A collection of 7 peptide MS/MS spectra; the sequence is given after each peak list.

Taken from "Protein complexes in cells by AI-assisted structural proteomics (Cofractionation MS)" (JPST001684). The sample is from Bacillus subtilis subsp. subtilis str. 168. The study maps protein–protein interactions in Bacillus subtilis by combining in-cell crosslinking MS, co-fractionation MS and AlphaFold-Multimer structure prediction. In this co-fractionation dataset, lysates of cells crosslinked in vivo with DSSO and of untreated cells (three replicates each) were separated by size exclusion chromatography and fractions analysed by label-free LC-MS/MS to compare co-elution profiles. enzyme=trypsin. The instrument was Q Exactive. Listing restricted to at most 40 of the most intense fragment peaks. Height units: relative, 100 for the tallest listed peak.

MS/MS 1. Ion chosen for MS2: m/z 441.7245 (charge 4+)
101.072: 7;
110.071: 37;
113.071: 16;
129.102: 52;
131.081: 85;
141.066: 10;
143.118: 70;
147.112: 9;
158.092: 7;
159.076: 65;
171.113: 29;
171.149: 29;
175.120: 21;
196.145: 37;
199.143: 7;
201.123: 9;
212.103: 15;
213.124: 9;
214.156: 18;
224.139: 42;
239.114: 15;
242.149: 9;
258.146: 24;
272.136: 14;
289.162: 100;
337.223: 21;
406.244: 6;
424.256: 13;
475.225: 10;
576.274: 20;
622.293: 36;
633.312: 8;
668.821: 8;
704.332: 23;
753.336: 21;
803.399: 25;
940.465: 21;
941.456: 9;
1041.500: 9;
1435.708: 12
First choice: ASAVVGTHTHVQTADNR (99%)
Fragment ions:
101.072: 7 "imm(Q)";
110.071: 37 "imm(H)";
113.071: 16 "?";
129.102: 52 "?";
131.081: 85 "a2";
141.066: 10 "b2-18";
143.118: 70 "internal-AV-28";
147.112: 9 "?";
158.092: 7 "y1-17";
159.076: 65 "b2";
171.113: 29 "internal-AV";
171.149: 29 "internal-VV-28";
175.120: 21 "y1";
196.145: 37 "?";
199.143: 7 "internal-VV";
201.123: 9 "?";
212.103: 15 "b3-18";
213.124: 9 "?";
214.156: 18 "?";
224.139: 42 "?";
239.114: 15 "internal-TH";
242.149: 9 "?";
258.146: 24 "internal-SAV";
272.136: 14 "y2-17";
289.162: 100 "y2";
337.223: 21 "?";
406.244: 6 "?";
424.256: 13 "?";
475.225: 10 "y4";
576.274: 20 "y5";
622.293: 36 "?";
633.312: 8 "?";
668.821: 8 "y12^2+";
704.332: 23 "y6";
753.336: 21 "?";
803.399: 25 "y7";
940.465: 21 "y8";
941.456: 9 "?";
1041.500: 9 "y9";
1435.708: 12 "y13"

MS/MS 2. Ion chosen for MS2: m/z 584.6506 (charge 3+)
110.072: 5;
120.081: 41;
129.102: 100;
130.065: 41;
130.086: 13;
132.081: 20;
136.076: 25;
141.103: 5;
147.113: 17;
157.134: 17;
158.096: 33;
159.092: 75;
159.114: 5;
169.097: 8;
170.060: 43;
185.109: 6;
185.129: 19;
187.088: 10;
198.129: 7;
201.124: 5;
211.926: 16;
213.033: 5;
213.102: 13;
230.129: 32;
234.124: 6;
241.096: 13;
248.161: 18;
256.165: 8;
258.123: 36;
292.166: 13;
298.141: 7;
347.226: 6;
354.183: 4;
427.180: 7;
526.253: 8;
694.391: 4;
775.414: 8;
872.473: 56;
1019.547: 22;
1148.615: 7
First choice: WAIAYKFPAEEVVTK (99%)
Fragment ions:
110.072: 5 "?";
120.081: 41 "imm(F)";
129.102: 100 "y1-18";
130.065: 41 "?";
130.086: 13 "y1-17";
132.081: 20 "?";
136.076: 25 "imm(Y)";
141.103: 5 "internal-PA-28";
147.113: 17 "y1";
157.134: 17 "internal-AI-28";
158.096: 33 "?";
159.092: 75 "imm(W)";
159.114: 5 "?";
169.097: 8 "internal-PA";
170.060: 43 "?";
185.109: 6 "?";
185.129: 19 "internal-AI";
187.088: 10 "?";
198.129: 7 "?";
201.124: 5 "internal-VT";
211.926: 16 "?";
213.033: 5 "?";
213.102: 13 "?";
230.129: 32 "a2";
234.124: 6 "?";
241.096: 13 "?";
248.161: 18 "y2";
256.165: 8 "internal-AIA";
258.123: 36 "b2";
292.166: 13 "internal-YK";
298.141: 7 "internal-PAE";
347.226: 6 "y3";
354.183: 4 "?";
427.180: 7 "internal-PAEE";
526.253: 8 "internal-PAEEV";
694.391: 4 "?";
775.414: 8 "y7";
872.473: 56 "y8";
1019.547: 22 "y9";
1148.615: 7 "?"

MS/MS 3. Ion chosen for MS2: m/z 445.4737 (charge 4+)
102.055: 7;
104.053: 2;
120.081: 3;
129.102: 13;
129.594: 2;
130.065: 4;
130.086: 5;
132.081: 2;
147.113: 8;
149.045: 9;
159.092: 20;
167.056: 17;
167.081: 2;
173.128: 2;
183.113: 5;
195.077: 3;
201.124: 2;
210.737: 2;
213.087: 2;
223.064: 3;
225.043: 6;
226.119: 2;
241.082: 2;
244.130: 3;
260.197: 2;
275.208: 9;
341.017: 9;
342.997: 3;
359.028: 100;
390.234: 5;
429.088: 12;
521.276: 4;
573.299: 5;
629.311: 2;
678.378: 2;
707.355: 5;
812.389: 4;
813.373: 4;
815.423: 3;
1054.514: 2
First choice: QESTRLDIEWMDKK (90%)
Fragment ions:
102.055: 7 "imm(E)";
104.053: 2 "imm(M)";
120.081: 3 "?";
129.102: 13 "y1-18";
129.594: 2 "y2-17^2+";
130.065: 4 "?";
130.086: 5 "y1-17";
132.081: 2 "?";
147.113: 8 "y1";
149.045: 9 "?";
159.092: 20 "imm(W)";
167.056: 17 "?";
167.081: 2 "?";
173.128: 2 "?";
183.113: 5 "?";
195.077: 3 "?";
201.124: 2 "?";
210.737: 2 "?";
213.087: 2 "?";
223.064: 3 "?";
225.043: 6 "?";
226.119: 2 "?";
241.082: 2 "b2-17";
244.130: 3 "?";
260.197: 2 "?";
275.208: 9 "y2";
341.017: 9 "?";
342.997: 3 "?";
359.028: 100 "?";
390.234: 5 "y3";
429.088: 12 "?";
521.276: 4 "y4";
573.299: 5 "?";
629.311: 2 "?";
678.378: 2 "?";
707.355: 5 "y5";
812.389: 4 "b7-18";
813.373: 4 "b7-17";
815.423: 3 "?";
1054.514: 2 "b9-18"

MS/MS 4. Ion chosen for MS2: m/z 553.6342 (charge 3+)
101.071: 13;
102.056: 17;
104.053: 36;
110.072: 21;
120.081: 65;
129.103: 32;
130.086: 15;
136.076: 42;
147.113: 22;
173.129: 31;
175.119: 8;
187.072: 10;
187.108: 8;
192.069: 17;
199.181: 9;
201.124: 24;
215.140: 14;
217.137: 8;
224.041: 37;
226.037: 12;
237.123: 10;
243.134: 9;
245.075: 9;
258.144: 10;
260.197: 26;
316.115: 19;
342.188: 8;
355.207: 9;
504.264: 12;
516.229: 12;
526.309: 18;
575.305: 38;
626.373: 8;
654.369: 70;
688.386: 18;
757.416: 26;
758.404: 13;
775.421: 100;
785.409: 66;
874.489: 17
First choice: ANRLAQMVSLADEIK (99%)
Fragment ions:
101.071: 13 "imm(Q)";
102.056: 17 "imm(E)";
104.053: 36 "imm(M)";
110.072: 21 "?";
120.081: 65 "?";
129.103: 32 "y1-18";
130.086: 15 "y1-17";
136.076: 42 "?";
147.113: 22 "y1";
173.129: 31 "internal-SL-28";
175.119: 8 "?";
187.072: 10 "internal-AD";
187.108: 8 "internal-VS";
192.069: 17 "?";
199.181: 9 "?";
201.124: 24 "internal-SL";
215.140: 14 "internal-EI-28";
217.137: 8 "?";
224.041: 37 "?";
226.037: 12 "?";
237.123: 10 "?";
243.134: 9 "internal-EI";
245.075: 9 "internal-DE";
258.144: 10 "?";
260.197: 26 "y2";
316.115: 19 "internal-ADE";
342.188: 8 "b3";
355.207: 9 "?";
504.264: 12 "y4";
516.229: 12 "?";
526.309: 18 "b5";
575.305: 38 "y5";
626.373: 8 "a6";
654.369: 70 "b6";
688.386: 18 "y6";
757.416: 26 "y7-18";
758.404: 13 "?";
775.421: 100 "y7";
785.409: 66 "b7";
874.489: 17 "y8"

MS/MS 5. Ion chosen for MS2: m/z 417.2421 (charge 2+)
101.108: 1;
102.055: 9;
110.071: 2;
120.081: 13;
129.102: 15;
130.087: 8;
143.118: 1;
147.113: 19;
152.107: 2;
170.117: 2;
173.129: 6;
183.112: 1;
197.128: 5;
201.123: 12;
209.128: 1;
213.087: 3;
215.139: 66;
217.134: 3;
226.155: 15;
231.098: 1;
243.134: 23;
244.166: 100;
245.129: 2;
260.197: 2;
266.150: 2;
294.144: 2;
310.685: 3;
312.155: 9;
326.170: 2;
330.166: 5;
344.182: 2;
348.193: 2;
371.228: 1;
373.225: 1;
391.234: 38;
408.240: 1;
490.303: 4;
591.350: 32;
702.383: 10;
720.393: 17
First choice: LETVFPK (99%)
Fragment ions:
101.108: 1 "imm(K)";
102.055: 9 "imm(E)";
110.071: 2 "?";
120.081: 13 "imm(F)";
129.102: 15 "y1-18";
130.087: 8 "y1-17";
143.118: 1 "?";
147.113: 19 "y1";
152.107: 2 "?";
170.117: 2 "?";
173.129: 6 "internal-TV-28";
183.112: 1 "internal-TV-18";
197.128: 5 "?";
201.123: 12 "internal-TV";
209.128: 1 "?";
213.087: 3 "internal-ET-18";
215.139: 66 "a2";
217.134: 3 "internal-FP-28";
226.155: 15 "y2-18";
231.098: 1 "internal-ET";
243.134: 23 "b2";
244.166: 100 "y2";
245.129: 2 "internal-FP";
260.197: 2 "?";
266.150: 2 "?";
294.144: 2 "?";
310.685: 3 "?";
312.155: 9 "internal-ETV-18";
326.170: 2 "b3-18";
330.166: 5 "internal-ETV";
344.182: 2 "b3";
348.193: 2 "internal-TVF";
371.228: 1 "?";
373.225: 1 "y3-18";
391.234: 38 "y3";
408.240: 1 "prec-18^2+";
490.303: 4 "y4";
591.350: 32 "y5";
702.383: 10 "y6-18";
720.393: 17 "y6"

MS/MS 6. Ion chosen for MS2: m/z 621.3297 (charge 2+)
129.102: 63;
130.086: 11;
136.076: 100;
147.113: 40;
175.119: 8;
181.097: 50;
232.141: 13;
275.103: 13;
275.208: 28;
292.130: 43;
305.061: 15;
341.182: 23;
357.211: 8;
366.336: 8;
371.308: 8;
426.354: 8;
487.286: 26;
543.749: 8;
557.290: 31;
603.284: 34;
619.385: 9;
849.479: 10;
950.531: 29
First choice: YQTSKFPDKK (99%)
Fragment ions:
129.102: 63 "y1-18";
130.086: 11 "y1-17";
136.076: 100 "imm(Y)";
147.113: 40 "y1";
175.119: 8 "?";
181.097: 50 "?";
232.141: 13 "?";
275.103: 13 "b2-17";
275.208: 28 "y2";
292.130: 43 "b2";
305.061: 15 "?";
341.182: 23 "internal-PDK";
357.211: 8 "?";
366.336: 8 "?";
371.308: 8 "?";
426.354: 8 "?";
487.286: 26 "y4";
543.749: 8 "?";
557.290: 31 "?";
603.284: 34 "?";
619.385: 9 "?";
849.479: 10 "y7";
950.531: 29 "y8"

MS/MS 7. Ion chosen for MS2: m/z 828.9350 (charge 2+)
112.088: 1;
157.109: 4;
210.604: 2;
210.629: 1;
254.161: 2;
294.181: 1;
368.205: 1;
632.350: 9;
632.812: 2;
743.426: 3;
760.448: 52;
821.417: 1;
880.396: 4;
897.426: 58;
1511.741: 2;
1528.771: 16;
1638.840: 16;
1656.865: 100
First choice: RPGSMGPVDPNRVFK (90%)
Fragment ions:
112.088: 1 "imm(R-17)";
157.109: 4 "?";
210.604: 2 "?";
210.629: 1 "?";
254.161: 2 "b2";
294.181: 1 "y2";
368.205: 1 "internal-PNR";
632.350: 9 "?";
632.812: 2 "b12^2+";
743.426: 3 "y6-17";
760.448: 52 "y6";
821.417: 1 "?";
880.396: 4 "b9-17";
897.426: 58 "b9";
1511.741: 2 "?";
1528.771: 16 "?";
1638.840: 16 "?";
1656.865: 100 "prec"